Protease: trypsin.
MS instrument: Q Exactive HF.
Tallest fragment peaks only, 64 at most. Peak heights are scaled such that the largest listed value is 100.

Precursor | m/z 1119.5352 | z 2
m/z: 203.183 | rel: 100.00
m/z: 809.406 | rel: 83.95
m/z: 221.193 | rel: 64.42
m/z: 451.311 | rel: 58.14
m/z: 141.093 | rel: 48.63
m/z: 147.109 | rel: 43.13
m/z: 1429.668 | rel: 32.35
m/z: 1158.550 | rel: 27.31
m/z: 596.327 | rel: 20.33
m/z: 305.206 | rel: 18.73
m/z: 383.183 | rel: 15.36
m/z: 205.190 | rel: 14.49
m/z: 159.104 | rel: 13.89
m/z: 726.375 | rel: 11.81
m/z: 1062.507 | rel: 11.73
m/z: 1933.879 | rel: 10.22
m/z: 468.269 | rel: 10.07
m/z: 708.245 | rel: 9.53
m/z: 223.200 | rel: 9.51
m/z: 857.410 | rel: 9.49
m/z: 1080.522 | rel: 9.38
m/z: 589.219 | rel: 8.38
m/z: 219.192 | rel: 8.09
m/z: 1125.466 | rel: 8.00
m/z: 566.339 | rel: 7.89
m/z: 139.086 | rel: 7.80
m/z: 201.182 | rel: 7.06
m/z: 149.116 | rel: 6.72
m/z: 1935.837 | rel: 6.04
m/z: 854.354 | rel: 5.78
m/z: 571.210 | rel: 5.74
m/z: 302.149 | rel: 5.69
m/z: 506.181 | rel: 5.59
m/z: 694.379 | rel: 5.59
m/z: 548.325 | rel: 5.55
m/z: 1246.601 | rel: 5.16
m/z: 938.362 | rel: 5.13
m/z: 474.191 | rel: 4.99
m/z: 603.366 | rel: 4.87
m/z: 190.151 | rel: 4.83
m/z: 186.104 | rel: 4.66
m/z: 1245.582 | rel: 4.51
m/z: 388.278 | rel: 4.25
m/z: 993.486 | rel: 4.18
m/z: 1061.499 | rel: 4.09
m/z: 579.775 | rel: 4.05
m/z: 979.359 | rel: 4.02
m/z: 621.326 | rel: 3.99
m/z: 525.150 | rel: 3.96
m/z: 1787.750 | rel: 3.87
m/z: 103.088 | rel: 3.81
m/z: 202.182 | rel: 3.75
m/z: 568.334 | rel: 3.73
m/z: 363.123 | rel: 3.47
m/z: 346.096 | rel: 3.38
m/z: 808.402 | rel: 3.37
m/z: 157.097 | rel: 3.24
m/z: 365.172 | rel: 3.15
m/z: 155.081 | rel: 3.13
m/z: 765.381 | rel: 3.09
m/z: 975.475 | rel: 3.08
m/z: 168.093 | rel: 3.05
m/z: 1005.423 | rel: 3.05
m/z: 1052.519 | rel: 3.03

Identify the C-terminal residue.
The residue is lysine (K).

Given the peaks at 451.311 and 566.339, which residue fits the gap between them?
The separation is 115.028, consistent with aspartate (D) at residue mass 115.027.

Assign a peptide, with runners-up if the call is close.
1. TC(cam)K(itraq8)DPSSPGFMC(cam)DK(itraq8) - 99%

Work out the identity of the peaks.
809.406: b_4
451.311: y_1
1429.668: y_10
1158.550: y_7
726.375: y_3
1062.507: b_7-H2O
708.245: int(PGFMC(cam)D)
857.410: y_4
1080.522: b_7
566.339: y_2
302.149: int(PGF)
694.379: b_3
548.325: y_2-H2O
1245.582: y_8
993.486: b_6
1061.499: y_6
579.775: y_7 2+
1787.750: b_13
975.475: b_6-H2O
1052.519: a_7

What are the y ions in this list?
y1, y2, y3, y4, y6, y7, y8 and y10.

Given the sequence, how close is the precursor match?
Compared with the calculated m/z (1119.5443), the error amounts to -8.1 ppm.